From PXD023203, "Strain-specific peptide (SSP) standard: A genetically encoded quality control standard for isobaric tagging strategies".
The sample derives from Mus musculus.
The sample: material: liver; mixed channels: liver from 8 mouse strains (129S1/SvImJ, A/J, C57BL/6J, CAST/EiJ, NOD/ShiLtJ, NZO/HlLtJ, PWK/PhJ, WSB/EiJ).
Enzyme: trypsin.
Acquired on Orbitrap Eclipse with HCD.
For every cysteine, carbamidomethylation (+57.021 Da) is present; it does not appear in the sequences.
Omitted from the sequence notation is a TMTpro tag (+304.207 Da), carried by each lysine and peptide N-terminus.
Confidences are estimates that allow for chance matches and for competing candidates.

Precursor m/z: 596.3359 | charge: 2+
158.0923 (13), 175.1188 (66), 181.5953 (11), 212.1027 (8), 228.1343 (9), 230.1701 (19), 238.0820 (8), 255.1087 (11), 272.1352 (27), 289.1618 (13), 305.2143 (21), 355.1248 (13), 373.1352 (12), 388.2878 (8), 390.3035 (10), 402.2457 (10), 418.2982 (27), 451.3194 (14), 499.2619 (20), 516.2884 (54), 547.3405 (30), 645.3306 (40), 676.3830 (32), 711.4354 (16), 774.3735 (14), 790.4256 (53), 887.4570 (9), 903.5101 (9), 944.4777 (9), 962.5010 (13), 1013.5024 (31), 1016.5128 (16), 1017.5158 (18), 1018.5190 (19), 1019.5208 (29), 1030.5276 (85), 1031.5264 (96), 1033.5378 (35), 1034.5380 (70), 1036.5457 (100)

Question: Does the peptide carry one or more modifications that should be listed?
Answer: The answer is no.

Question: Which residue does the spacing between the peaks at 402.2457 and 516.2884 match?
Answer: Subtraction gives 114.0427, which matches the residue mass of asparagine (N) (114.0429).

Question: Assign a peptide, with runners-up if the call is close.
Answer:
* LEENLNR	very high, 99%

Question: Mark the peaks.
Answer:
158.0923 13 y1-NH3
175.1188 66 y1
181.5953 11 ?
212.1027 8 ?
228.1343 9 ?
230.1701 19 ?
238.0820 8 ?
255.1087 11 ?
272.1352 27 y2-NH3
289.1618 13 y2
305.2143 21 tag ion
355.1248 13 int. EEN-H2O
373.1352 12 int. EEN
388.2878 8 ?
390.3035 10 a1
402.2457 10 y3
418.2982 27 b1
451.3194 14 ?
499.2619 20 y4-NH3
516.2884 54 y4
547.3405 30 b2
645.3306 40 y5
676.3830 32 b3
711.4354 16 ?
774.3735 14 y6
790.4256 53 b4
887.4570 9 ?
903.5101 9 b5
944.4777 9 ?
962.5010 13 ?
1013.5024 31 ?
1016.5128 16 ?
1017.5158 18 ?
1018.5190 19 ?
1019.5208 29 ?
1030.5276 85 ?
1031.5264 96 ?
1033.5378 35 ?
1034.5380 70 ?
1036.5457 100 ?

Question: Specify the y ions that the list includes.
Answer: y1, y2, y3, y4, y5 and y6.

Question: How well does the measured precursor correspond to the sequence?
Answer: From the calculated m/z, 596.3363, an error of -0.6 ppm follows.

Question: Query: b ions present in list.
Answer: b1, b2, b3, b4 and b5.